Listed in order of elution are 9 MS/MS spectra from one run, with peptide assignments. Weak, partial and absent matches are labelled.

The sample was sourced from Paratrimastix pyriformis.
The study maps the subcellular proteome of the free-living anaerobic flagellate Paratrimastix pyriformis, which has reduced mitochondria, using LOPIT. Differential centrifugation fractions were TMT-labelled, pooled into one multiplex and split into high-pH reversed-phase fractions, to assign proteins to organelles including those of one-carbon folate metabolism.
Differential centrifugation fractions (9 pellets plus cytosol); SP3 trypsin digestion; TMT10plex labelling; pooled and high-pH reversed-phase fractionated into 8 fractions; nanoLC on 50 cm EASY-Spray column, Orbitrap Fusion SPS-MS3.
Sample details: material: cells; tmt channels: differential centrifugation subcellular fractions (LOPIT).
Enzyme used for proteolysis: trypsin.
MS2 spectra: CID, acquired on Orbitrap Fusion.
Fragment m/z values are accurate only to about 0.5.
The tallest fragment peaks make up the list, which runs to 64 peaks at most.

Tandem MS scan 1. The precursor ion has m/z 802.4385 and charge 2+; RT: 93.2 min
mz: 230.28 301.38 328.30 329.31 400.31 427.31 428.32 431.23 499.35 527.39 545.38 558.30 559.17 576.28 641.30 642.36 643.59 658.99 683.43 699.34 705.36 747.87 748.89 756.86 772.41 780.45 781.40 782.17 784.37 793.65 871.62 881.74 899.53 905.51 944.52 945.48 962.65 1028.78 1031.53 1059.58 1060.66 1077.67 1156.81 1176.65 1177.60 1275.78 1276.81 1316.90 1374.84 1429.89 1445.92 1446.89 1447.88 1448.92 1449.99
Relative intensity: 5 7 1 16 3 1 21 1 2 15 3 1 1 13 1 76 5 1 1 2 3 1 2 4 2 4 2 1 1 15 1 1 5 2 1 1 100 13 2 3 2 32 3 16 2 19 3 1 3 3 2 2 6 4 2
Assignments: y8 at 962.65 | b4 at 642.36 | y9 at 1077.67 | b2 at 428.32 | y11 at 1275.78 | y10 at 1176.65 | b1 at 329.31 | b3 at 527.39 | parent-H2O++ at 793.65 | b8 at 1028.78 | y4 at 576.28 | a1 at 301.38 | b7 at 899.53 | y11 13C at 1276.81 | y9-H2O at 1059.58 | b9 at 1156.81 | b11 at 1429.89 | a2 at 400.31 | y5 at 705.36 | a3 at 499.35 | y10 13C at 1177.60
Candidate sequences: {"[TMT6plex]-VVVN[Deamidated]GTVEQC[Carbamidomethyl]LR": 0.99}
Calculated mass: 1602.8602 Da
Precursor error: +1.4 ppm
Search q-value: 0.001
Order not shown by the fragments: G5-V7, C10-L11

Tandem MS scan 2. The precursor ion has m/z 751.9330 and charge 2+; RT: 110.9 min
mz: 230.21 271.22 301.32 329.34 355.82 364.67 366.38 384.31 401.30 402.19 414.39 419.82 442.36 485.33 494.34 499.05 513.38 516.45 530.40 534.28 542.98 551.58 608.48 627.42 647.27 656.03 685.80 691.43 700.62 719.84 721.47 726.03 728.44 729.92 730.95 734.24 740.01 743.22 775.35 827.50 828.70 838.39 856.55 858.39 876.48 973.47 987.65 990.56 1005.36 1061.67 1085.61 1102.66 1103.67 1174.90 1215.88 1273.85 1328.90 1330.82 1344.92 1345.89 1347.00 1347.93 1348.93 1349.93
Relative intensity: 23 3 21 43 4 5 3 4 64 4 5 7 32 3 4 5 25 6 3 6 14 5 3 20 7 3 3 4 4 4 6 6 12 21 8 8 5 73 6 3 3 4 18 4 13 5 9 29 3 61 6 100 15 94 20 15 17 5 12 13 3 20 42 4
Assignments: b8 at 1102.66 | y10 at 1174.90 | parent-H2O++ at 743.22 | y3 at 401.30 | y9 at 1061.67 | b1 at 329.34 | b2 at 442.36 | y8 at 990.56 | b3 at 513.38 | a1 at 301.32 | b4 at 627.42 | b9 at 1215.88 | b6 at 856.55 | b10 at 1328.90 | b8 13C at 1103.67 | y7 at 876.48 | b5 at 728.44 | b7 at 987.65 | y4 at 516.45 | b8-NH3 at 1085.61 | a2 at 414.39 | y8-NH3 at 973.47 | y3 13C at 402.19 | y3-NH3 at 384.31 | y2-NH3 at 271.22 | a3 at 485.33
Candidate sequences: {"[TMT6plex]-VLANTQMN[Deamidated]LLR": 0.99}
Calculated mass: 1501.8489 Da
Precursor error: +1.7 ppm
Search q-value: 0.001
Order not shown by the fragments: none

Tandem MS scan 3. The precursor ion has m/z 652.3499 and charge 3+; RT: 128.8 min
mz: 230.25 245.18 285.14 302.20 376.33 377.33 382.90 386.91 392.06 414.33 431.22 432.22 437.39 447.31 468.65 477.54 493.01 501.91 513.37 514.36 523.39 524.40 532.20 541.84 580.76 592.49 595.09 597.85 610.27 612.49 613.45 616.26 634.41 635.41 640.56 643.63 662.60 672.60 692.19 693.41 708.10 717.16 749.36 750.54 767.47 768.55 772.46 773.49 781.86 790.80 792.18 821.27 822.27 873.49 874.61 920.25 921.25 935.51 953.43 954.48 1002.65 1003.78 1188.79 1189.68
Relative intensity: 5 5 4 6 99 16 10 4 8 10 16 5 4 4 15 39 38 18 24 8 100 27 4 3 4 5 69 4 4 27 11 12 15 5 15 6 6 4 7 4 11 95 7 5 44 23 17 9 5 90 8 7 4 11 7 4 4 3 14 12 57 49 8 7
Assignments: y2 at 523.39 | y1 at 376.33 | b10++ at 717.16 | b11++ at 790.80 | b8++ at 595.09 | b7 at 1002.65 | y4 at 767.47 | y5++ at 477.54 | b7-H2O++ at 493.01 | b4 at 612.49 | y2 13C at 524.40 | b3 at 513.37 | y4 13C at 768.55 | b7++ at 501.91 | b5 at 772.46 | y1 13C at 377.33 | y3-H2O at 634.41 | y5 at 953.43 | b10-H2O++ at 708.10 | b4 13C at 613.45 | b6 at 873.49 | b2 at 414.33 | b5 13C at 773.49 | b8 at 1188.79 | b3 13C at 514.36 | b6 13C at 874.61 | b8 13C at 1189.68 | y4-H2O at 749.36 | y7++ at 592.49 | y8++ at 672.60 | b6++ at 437.39 | y5-H2O at 935.51 | y6++ at 541.84
Candidate sequences: {"[TMT6plex]-AIVVC[Carbamidomethyl]TEWDEFK[TMT6plex]": 0.99}
Calculated mass: 1954.0276 Da
Precursor error: +0.1 ppm
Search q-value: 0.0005
Order not shown by the fragments: A1-I2, D9-E10

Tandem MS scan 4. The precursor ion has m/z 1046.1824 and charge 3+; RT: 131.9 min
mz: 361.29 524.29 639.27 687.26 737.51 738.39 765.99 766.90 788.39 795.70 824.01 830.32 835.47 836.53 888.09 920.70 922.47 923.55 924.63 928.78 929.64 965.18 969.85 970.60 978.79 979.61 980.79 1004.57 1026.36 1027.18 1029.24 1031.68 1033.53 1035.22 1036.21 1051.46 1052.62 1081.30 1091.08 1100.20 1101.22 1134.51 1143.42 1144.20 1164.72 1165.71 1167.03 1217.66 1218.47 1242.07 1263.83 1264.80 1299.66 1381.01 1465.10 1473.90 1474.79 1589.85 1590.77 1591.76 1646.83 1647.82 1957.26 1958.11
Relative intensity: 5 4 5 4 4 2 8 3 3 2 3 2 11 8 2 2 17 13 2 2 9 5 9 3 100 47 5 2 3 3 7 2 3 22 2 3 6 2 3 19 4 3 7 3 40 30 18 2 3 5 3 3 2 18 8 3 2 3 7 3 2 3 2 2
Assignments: y10 at 1164.72 | y10 13C at 1165.71 | y21-H2O++ at 1100.20 | y8 at 922.47 | y7 at 835.47 | y14++ at 765.99 | y3 at 361.29 | y5 at 639.27 | y13++ at 737.51 | y4 at 524.29 | y9 at 1051.46 | y13 at 1473.90 | y11 at 1263.83 | y13 13C at 1474.79
Candidate sequences: {"[TMT6plex]-SPM[Oxidation]AATNGAGEEDQGPLVIESPVDYSVR at M+2": 0.85}
Calculated mass: 3133.5077 Da
Order not shown by the fragments: S1-Q14, P16-L17, P22-V23, S26-R28

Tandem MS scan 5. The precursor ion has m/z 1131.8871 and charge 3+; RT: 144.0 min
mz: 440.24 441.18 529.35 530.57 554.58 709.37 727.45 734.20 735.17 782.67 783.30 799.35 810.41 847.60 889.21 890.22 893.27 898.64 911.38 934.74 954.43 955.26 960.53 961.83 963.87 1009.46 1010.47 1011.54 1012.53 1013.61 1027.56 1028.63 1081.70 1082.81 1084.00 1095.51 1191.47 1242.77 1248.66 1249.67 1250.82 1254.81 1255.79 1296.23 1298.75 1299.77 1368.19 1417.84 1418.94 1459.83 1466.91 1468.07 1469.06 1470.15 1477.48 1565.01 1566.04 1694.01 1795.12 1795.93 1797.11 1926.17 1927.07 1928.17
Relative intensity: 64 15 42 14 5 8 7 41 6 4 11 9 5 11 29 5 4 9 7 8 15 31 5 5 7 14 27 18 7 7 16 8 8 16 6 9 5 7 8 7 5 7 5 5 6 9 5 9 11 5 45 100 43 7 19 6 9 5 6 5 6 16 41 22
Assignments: y28++ at 1468.07 | y4 at 440.24 | y15 at 1466.91 | b3 at 529.35 | y15++ at 734.20 | y10 at 1010.47 | y10 13C at 1011.54 | b15 at 1926.17 | y4 13C at 441.18 | b15-H2O++ at 954.43 | b13++ at 847.60 | b12++ at 783.30 | y16++ at 799.35 | b11 at 1417.84 | y11 at 1081.70 | y7 at 727.45 | b15++ at 963.87 | b10 at 1254.81 | b7 at 911.38 | y13 at 1298.75 | b12 at 1565.01 | b14 at 1795.12 | b6 at 810.41 | b20++ at 1191.47 | b10 13C at 1255.79 | b14 13C at 1795.93 | b13 at 1694.01
Candidate sequences: {"[TMT6plex]-DLAPPSTTLEYFETMPAGC[Carbamidomethyl]APADSTVPAPR at M+2": 0.99}
Calculated mass: 3390.6315 Da
Order not shown by the fragments: D1-L2, P4-S6, T8-E10, P16-A17, G18-C19, P21-D23, S24-V26, P27-R30

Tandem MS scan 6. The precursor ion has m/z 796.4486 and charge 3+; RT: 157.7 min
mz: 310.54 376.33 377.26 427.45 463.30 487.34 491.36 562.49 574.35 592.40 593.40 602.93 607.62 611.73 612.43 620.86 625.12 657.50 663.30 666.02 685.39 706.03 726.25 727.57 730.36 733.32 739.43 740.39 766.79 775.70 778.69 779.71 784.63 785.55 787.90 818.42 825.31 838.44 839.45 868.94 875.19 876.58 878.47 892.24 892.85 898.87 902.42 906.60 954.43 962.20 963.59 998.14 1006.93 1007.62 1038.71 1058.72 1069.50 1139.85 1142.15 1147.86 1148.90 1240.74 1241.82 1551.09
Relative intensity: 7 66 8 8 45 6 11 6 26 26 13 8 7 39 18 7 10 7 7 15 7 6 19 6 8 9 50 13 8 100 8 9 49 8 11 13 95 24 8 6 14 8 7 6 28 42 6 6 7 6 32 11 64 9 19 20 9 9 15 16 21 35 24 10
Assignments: b12++ at 775.70 | b13++ at 825.31 | y1 at 376.33 | b16++ at 1006.93 | y4 at 739.43 | y2 at 463.30 | b14++ or y14++ at 898.87 | b9-H2O++ at 611.73 | b9 at 1240.74 | y3 at 592.40 | y8++ or y3-H2O at 574.35 | b9 13C at 1241.82 | y5 at 838.44 | b7 at 1038.71 | b11++ at 726.25 | y8 at 1147.86 | y4 13C at 740.39 | y3 13C at 593.40 | b5 at 818.42 | y9++ at 625.12 | b8 at 1139.85 | y1 13C at 377.26 | y5 13C at 839.45 | b9++ at 620.86
Candidate sequences: {"[TMT6plex]-VDFQVGYTTPLVVFQ[Deamidated]SK[TMT6plex]": 0.99}
Calculated mass: 2386.3190 Da
Precursor error: +2.1 ppm
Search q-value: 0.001
Order not shown by the fragments: V1-V5, G6-Y7, P10-L11

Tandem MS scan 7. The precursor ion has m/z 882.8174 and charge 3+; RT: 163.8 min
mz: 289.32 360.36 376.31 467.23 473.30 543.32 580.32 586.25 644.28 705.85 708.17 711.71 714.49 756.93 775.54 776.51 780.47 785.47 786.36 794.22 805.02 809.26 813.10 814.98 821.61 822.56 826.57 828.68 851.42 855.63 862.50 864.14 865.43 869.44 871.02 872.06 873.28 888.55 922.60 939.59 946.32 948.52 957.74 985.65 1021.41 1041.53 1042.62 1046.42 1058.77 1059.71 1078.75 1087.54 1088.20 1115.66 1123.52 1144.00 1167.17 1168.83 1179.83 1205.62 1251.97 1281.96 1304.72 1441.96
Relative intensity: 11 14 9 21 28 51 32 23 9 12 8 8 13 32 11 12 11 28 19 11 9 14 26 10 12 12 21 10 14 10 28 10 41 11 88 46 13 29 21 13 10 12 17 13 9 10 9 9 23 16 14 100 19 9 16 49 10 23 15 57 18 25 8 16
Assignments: b20++ at 1087.54 | b21++ at 1144.00 | y15-H2O++ at 756.93 | b6 at 888.55 | y4 at 473.30 | y7 at 785.47 | b8 or y21-NH3++ at 1058.77 | y5 at 586.25 | b18-H2O++ at 957.74 | y22++ at 1123.52 | y17++ at 851.42 | y6 at 714.49 | y9 at 985.65 | b14++ at 780.47 | y2 at 289.32 | b5 at 775.54 | b9 at 1115.66
Candidate sequences: {"[TMT6plex]-LGLMMIGLGGNN[Deamidated]GTTVTAQILANR at M+1": 0.75, "[TMT6plex]-LGLMMIGLGGN[Deamidated]NGTTVTAQILANR at M+1": 0.15}

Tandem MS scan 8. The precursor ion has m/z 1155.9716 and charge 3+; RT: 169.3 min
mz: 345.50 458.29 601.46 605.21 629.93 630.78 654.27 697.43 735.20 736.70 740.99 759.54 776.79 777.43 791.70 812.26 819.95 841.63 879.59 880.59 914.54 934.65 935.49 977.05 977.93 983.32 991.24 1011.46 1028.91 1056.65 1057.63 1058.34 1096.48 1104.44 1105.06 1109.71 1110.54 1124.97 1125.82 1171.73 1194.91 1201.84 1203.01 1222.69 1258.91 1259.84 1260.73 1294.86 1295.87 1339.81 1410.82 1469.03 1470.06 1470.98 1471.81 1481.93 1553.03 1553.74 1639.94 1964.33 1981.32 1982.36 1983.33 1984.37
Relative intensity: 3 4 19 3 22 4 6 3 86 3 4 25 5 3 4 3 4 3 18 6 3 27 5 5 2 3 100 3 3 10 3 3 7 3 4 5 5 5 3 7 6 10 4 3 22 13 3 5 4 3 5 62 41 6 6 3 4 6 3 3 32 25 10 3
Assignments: b18++ at 991.24 | b17++ at 934.65 | b5 at 759.54 | y12 at 1258.91 | y12++ at 629.93 | y11++ at 601.46 | y8 at 879.59 | y12 13C at 1259.84 | y11 at 1201.84 | b8 at 1056.65 | b9 at 1171.73 | y8 13C at 880.59 | b12 at 1410.82 | y4 at 458.29 | y11 13C at 1203.01 | b13 at 1481.93 | b8 13C at 1057.63 | b11 at 1339.81
Candidate sequences: {"[TMT6plex]-MVDALPSLDPAAAAEEGIP[Oxidation]IGPPQPQPVLGLR at M+1": 0.75}

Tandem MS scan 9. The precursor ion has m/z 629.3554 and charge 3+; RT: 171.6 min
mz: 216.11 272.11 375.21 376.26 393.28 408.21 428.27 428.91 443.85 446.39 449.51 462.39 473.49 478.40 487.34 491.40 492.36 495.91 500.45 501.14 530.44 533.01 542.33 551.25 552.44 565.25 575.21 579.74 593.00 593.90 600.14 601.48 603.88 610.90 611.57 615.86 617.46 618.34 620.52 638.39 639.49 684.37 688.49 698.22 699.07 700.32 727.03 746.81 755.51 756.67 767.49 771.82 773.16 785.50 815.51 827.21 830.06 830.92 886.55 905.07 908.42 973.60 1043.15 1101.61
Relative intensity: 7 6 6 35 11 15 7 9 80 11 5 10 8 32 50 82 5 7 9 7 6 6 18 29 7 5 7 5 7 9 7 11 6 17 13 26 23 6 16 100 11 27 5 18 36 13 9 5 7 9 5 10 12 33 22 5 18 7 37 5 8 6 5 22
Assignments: y3 at 638.39 | y2 at 491.40 | b6++ at 443.85 | b7++ at 487.34 | b6 at 886.55 | y1 at 376.26 | y4 at 785.50 | b7-H2O++ at 478.40 | b8++ at 551.25 | b4 at 684.37 | b9-H2O++ at 615.86 | b5 at 815.51 | b8 at 1101.61 | b10++ at 698.22 | b8-H2O++ at 542.33 | y3 13C at 639.49 | y4++ at 393.28 | b7 at 973.60 | y2 13C at 492.36 | y4-H2O at 767.49
Candidate sequences: {"[TMT6plex]-LVLQ[Deamidated]MASQFFDK[TMT6plex]": 0.95}
Calculated mass: 1885.0425 Da
Precursor error: +1.0 ppm
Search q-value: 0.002
Order not shown by the fragments: L1-Q4